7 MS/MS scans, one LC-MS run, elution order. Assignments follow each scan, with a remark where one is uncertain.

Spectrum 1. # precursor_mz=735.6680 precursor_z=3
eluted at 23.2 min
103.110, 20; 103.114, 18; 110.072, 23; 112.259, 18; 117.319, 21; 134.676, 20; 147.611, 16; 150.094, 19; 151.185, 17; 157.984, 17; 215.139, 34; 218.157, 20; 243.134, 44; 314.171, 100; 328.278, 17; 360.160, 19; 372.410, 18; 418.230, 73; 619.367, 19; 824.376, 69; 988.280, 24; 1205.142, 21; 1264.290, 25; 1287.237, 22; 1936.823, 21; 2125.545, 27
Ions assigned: {"418.230": "y4", "824.376": "y8", "243.134": "b2 +LE", "314.171": "b3 +A", "215.139": "a2", "110.072": "imm(H)"}
Suggested sequence: LEAVSHTSDM(ox)HRGYADSPSK selected as M+1
ID confidence: 0.55
Competing matches: none found

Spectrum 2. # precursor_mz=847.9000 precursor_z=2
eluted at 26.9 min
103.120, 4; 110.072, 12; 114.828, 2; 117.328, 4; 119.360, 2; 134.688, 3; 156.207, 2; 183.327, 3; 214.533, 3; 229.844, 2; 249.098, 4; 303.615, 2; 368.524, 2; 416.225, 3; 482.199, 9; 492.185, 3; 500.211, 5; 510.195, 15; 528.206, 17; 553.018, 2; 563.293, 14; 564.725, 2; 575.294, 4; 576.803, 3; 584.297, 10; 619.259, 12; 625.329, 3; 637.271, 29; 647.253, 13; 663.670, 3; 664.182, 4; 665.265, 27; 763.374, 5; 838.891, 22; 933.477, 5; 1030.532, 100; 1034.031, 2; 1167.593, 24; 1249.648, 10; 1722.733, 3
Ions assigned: {"416.225": "y4", "563.293": "y5 +F", "763.374": "y7 +AE", "933.477": "y9 +GI", "1030.532": "y10 +P", "1167.593": "y11 +H", "584.297": "y11^2", "528.206": "b5", "665.265": "b6 +H", "575.294": "y11-H2O^2", "510.195": "b5-H2O", "647.253": "b6-H2O", "500.211": "a5", "637.271": "a6", "838.891": "parent-H2O^2", "110.072": "imm(H)"}
Suggested sequence: ESSSHHPGIAEFPSRG
ID confidence: 0.90
Competing matches: none found
Modified residues: none; Formula: C72H107N23O25; From protein: Fibrinogen alpha chain (FGA, P02671); Protein positions: 559-574; Cleavage: one end was not made by the enzyme

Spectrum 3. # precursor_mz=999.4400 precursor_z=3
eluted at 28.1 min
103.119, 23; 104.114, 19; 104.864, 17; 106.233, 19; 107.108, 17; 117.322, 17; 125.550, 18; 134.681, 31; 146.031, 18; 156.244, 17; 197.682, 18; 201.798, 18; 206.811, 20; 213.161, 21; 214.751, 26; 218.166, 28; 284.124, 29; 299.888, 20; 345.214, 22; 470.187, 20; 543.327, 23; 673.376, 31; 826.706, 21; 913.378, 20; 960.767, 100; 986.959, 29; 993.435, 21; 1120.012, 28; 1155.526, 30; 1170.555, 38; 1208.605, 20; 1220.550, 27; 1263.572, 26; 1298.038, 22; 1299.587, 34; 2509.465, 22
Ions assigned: {"345.214": "y3 +PTK", "1170.555": "y11", "986.959": "y20^2", "1120.012": "y22^2 +HE", "1155.526": "y23^2 +A", "1263.572": "y25^2 +SE", "960.767": "y29^3", "284.124": "b3 +DPA", "470.187": "b5 +DA", "913.378": "b19^2", "993.435": "parent-NH3^3"}
Suggested sequence: DPADASEAHESSSRGEAGAPGEEDIQGPTK selected as M+1
ID confidence: 0.60
Competing matches: none found

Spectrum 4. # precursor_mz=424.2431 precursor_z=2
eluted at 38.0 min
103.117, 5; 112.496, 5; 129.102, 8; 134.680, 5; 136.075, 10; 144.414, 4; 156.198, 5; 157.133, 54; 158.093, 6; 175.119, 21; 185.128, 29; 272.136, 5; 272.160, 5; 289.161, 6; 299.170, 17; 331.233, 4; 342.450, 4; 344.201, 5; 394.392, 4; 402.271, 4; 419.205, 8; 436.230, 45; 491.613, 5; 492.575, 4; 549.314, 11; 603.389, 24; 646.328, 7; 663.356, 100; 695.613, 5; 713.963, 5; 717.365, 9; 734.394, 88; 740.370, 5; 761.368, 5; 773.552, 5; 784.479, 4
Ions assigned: {"175.119": "y1 +R", "289.161": "y2 +N", "436.230": "y3 +F", "549.314": "y4 +L", "663.356": "y5 +N", "734.394": "y6 +A", "185.128": "b2 +IA", "299.170": "b3 +N", "158.093": "y1-NH3", "272.136": "y2-NH3", "419.205": "y3-NH3", "646.328": "y5-NH3", "717.365": "y6-NH3", "157.133": "a2"}
Suggested sequence: IANLFNR
ID confidence: 0.99
Competing matches: none found
Modified residues: none; Formula: C38H62N12O10; From protein: Plastin-2 (LCP1, P13796); Protein positions: 367-373; Cleavage: one end was not made by the enzyme

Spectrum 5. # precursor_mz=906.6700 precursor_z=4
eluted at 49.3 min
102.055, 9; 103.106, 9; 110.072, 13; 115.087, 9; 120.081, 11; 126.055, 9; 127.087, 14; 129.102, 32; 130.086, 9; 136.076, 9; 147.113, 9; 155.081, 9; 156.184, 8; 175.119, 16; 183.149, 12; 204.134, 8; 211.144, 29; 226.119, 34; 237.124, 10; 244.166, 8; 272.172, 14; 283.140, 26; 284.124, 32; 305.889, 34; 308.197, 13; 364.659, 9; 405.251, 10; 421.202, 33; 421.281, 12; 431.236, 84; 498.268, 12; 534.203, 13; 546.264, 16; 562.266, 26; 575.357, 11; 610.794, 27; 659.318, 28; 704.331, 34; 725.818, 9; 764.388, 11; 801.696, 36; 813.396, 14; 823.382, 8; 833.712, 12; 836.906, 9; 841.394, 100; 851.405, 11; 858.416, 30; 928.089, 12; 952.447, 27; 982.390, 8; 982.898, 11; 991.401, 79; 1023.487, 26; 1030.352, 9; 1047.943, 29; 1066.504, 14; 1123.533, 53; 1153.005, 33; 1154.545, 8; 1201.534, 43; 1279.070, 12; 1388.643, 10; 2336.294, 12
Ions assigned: {"175.119": "y1 +R", "431.236": "y4 +GAQ", "546.264": "y5 +N[+0.9840]", "704.331": "y7 +GT", "851.405": "y8 +F", "952.447": "y9 +T", "1023.487": "y10 +A", "534.203": "b5", "364.659": "b7^2 +PP", "841.394": "b8 +L", "421.202": "b8^2", "1066.504": "b10 +PQ", "1123.533": "b11 +G", "562.266": "b11^2", "610.794": "b12^2 +P", "659.318": "b13^2 +P", "764.388": "b15^2 +PL", "823.382": "b8-H2O", "813.396": "a8", "127.087": "int. GP-CO", "155.081": "int. GP", "183.149": "int. PL-CO", "211.144": "int. PL", "226.119": "int. PQ", "283.140": "int. PQG", "308.197": "int. PPL", "405.251": "int. PPLP", "421.281": "int. PPLL", "110.072": "imm(H)", "120.081": "imm(F)"}
Suggested sequence: DHSHGPPLPQGPPPLLPMSCSSCQHATFGTN[+0.9840]GAQR
ID confidence: 0.90
Competing matches: none found
From protein: Histidine-rich glycoprotein (HRG, P04196); Protein positions: 305-339

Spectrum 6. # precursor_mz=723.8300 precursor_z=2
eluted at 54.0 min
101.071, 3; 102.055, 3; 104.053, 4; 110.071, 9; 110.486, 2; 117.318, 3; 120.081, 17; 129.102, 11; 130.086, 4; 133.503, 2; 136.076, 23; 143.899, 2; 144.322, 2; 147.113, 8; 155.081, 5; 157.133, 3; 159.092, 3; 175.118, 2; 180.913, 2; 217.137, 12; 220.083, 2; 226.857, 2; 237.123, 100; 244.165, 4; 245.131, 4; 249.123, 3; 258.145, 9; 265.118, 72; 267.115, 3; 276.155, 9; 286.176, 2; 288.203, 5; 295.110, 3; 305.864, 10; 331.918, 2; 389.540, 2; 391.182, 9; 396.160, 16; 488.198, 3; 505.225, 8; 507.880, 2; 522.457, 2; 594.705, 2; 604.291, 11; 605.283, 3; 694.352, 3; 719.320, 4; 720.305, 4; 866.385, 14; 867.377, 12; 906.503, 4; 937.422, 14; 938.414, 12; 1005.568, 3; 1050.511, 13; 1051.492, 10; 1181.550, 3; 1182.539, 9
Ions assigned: {"147.113": "y1 +K", "276.155": "y2 +E", "391.182": "y3 +D", "505.225": "y4 +N", "604.291": "y5 +V", "719.320": "y6 +D", "866.385": "y7 +F", "937.422": "y8 +A", "1050.511": "y9 +L", "1181.550": "y10 +M", "265.118": "b2 +TY", "396.160": "b3 +M", "129.102": "y1-H2O", "130.086": "y1-NH3", "258.145": "y2-H2O", "488.198": "y4-NH3", "237.123": "a2", "217.137": "int. ML-CO", "245.131": "int. ML", "267.115": "int. YM-CO", "295.110": "int. YM", "102.055": "imm(E)", "104.053": "imm(M)", "120.081": "imm(F)", "136.076": "imm(Y)"}
Suggested sequence: TYMLAFDVNDEK selected as M+1
ID confidence: 0.80
Competing matches: none found

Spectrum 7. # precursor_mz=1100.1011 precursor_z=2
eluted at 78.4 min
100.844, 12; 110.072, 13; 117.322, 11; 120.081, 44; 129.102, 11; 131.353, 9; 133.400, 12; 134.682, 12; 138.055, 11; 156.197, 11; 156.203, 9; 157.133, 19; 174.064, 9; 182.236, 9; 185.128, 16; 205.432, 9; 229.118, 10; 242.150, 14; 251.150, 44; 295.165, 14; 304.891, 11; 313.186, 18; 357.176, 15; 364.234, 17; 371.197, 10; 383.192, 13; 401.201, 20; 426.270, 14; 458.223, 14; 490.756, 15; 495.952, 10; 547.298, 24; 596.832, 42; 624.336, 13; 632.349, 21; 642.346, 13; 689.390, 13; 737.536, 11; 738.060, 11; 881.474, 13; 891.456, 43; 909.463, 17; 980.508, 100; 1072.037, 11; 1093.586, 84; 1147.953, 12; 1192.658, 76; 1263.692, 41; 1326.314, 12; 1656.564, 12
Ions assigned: {"295.165": "y2 +LY", "251.150": "b2 +LH", "364.234": "b3 +L", "909.463": "b8", "980.508": "b9 +A", "1093.586": "b10 +L", "547.298": "b10^2", "1192.658": "b11 +V", "596.832": "b11^2", "1263.692": "b12 +A", "632.349": "b12^2", "891.456": "b8-H2O", "881.474": "a8", "157.133": "int. LA-CO", "185.128": "int. LA", "229.118": "int. LD", "242.150": "int. ALG", "313.186": "int. ALGA", "357.176": "int. GALD", "401.201": "int. ALDT", "110.072": "imm(H)"}
Suggested sequence: LHLETDSLALVALGALDTALY
ID confidence: 0.90
Competing matches: none found
Modified residues: none; Formula: C100H163N23O32; Cleavage: one end was not made by the enzyme

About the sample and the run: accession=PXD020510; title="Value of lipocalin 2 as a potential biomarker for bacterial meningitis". Sample origin: Homo sapiens. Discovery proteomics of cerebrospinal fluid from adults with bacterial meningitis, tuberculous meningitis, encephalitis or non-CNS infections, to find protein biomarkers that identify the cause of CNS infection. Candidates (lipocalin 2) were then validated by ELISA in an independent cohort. Peptides were produced with trypsin as the protease. Note that the instrument was Q Exactive HF.